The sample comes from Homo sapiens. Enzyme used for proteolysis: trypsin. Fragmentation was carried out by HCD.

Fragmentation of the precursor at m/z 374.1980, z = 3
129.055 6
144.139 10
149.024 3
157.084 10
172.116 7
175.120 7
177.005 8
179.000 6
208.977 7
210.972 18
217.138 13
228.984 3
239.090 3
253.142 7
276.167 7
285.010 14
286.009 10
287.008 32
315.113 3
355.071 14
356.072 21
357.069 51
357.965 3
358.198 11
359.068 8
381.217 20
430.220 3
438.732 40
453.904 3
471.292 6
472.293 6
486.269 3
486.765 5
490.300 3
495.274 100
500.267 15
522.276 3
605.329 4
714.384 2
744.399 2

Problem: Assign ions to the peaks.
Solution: y1 (175.120), y2 (276.167), y4 (490.300), y5 (605.329), y6++ (381.217), y7++ (438.732), y8++ (495.274), y4-H2O (472.293), y6-NH3 (744.399), y7-NH3++ (430.220), y8-H2O++ (486.269), y8-NH3++ (486.765), a2 (217.138)

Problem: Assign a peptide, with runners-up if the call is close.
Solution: MLN[+0.9840]RDTITR
Est. probability: 0.99

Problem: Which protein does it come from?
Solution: Carbonic anhydrase-related protein 10 (CA10, Q9NS85), residues 199 to 207.